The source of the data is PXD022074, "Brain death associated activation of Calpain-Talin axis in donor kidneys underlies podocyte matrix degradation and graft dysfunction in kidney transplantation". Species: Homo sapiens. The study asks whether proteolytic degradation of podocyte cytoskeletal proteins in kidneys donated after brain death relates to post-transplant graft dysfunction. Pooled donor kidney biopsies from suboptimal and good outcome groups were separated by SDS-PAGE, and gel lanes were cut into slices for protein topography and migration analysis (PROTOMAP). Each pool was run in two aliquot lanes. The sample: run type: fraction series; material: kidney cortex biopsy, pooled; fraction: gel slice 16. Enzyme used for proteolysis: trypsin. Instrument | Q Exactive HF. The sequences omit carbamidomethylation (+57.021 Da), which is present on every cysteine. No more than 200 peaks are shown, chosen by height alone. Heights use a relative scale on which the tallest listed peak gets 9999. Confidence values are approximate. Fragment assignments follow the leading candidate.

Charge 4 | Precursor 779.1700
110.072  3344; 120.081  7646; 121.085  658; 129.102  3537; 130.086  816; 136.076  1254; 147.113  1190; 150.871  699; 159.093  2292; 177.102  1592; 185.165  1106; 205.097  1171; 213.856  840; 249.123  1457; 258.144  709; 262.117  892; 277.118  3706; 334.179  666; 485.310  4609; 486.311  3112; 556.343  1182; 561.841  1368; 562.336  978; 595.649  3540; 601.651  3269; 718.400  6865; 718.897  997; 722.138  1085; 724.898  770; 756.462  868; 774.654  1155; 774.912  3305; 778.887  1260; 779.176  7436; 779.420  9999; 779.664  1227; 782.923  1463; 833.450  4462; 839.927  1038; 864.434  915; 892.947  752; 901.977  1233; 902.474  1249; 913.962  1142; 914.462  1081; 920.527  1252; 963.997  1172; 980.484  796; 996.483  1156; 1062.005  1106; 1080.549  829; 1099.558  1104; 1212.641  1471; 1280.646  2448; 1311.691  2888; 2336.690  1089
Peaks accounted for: 561.841 = y10++; 718.400 = y13++ +PTD; 782.923 = y14++ +E; 833.450 = y15++ +T; 901.977 = y16++ +H; 601.651 = y16+++; 722.138 = y25++++; 1099.558 = b9; 1212.641 = b10 +L; 1311.691 = b11 +V; 724.898 = b12++ +H; 839.927 = b14++ +TE; 996.483 = b17++ +PTD; 774.654 = parent-H2O++++; 774.912 = parent-NH3++++; 110.072 = immonium H; 718.897 = y13++ 13C; 902.474 = y16++ 13C
Shortlist:
  LDLERETIELVHTEPTDVAQLPSRVPR | high, 90%
PTMs: none; Calculated monoisotopic mass: 3112.6517 Da; Intensity explained: 33%; Backbone bonds with an ion: 8 of 26; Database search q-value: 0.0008; Protein: Twinfilin-2 (TWF2, Q6IBS0); Protein's organism: Homo sapiens